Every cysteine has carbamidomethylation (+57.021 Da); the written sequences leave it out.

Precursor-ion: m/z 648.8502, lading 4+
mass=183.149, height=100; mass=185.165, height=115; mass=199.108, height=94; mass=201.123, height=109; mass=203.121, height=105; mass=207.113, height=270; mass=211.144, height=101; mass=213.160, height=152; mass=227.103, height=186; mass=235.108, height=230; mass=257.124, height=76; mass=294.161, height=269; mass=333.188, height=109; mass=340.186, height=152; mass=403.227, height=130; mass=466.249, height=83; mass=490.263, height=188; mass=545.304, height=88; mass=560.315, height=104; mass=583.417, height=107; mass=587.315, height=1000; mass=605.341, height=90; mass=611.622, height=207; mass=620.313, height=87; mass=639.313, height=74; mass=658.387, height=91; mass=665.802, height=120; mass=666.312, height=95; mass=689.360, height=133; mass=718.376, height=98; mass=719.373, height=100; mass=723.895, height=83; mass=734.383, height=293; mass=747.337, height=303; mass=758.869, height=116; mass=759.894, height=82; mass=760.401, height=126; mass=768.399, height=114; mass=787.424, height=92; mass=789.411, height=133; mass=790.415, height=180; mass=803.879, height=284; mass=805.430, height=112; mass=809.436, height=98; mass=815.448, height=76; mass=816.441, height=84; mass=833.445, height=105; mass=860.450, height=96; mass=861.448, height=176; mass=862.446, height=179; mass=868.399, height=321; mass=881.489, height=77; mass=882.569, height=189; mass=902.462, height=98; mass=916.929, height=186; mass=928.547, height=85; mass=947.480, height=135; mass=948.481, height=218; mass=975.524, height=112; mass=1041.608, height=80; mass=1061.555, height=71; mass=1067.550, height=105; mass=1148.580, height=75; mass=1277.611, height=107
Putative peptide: TAHRPLEVDEEKLVLQFPSLDR (secure, 99%)
Elemental formula: C115H186N32O36
Intensity explained: 35%
Bonds covered: 12 of 21
Observed mass: 2591.372 Da
What each peak is: 403.227: y(3), 490.263: y(4), 587.315: y(5), 294.161: y(5)++, 734.383: y(6), 862.446: y(7), 975.524: y(8), 658.387: y(11)++, 787.424: y(13)++, 466.249: b(4), 805.430: b(7), 1148.580: b(10), 1277.611: b(11), 639.313: b(11)++, 759.894: b(13)++, 809.436: b(14)++, 545.304: b(5)-H2O, 340.186: internal PLE, 760.401: b(13)++ M+1
Likely also present: FSLSAAVDESLR, 2+, precursor 647.83. Ions: 235.108: b(2), 718.376: y(6), 789.411: y(7), 860.450: y(8), 947.480: y(9)

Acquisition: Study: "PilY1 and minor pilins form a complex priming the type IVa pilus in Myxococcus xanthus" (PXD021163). Species of origin: Myxococcus xanthus DK 1622. Digest: trypsin. Instrument = Q Exactive.